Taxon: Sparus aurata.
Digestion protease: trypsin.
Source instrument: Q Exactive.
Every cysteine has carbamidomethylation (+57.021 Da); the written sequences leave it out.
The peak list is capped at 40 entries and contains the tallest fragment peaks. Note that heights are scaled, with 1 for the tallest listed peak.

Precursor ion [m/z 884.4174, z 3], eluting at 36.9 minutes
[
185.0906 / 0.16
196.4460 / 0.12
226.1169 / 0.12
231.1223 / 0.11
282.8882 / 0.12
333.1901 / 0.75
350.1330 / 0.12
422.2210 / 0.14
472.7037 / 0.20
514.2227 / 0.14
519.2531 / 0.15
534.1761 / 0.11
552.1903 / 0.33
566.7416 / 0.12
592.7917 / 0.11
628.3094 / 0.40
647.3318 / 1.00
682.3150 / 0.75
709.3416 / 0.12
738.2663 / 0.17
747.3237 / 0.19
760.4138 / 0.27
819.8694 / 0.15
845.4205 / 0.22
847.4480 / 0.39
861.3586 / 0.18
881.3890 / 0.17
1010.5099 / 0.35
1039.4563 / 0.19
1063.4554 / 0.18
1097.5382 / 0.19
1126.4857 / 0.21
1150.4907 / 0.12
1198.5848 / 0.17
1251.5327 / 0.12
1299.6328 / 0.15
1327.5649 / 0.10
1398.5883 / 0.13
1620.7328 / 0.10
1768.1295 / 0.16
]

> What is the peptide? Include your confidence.
ERSESSANTTSTTTTSYSLPQTSSK, 0.99

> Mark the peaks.
422.2210 -> y4; 647.3318 -> y6; 760.4138 -> y7; 847.4480 -> y8; 1010.5099 -> y9; 1097.5382 -> y10; 1198.5848 -> y11; 1299.6328 -> y12; 747.3237 -> b7; 861.3586 -> b8; 1063.4554 -> b10; 1150.4907 -> b11; 1251.5327 -> b12; 472.7037 -> b9-H2O 2+; 566.7416 -> b11-H2O 2+; 226.1169 -> int PQ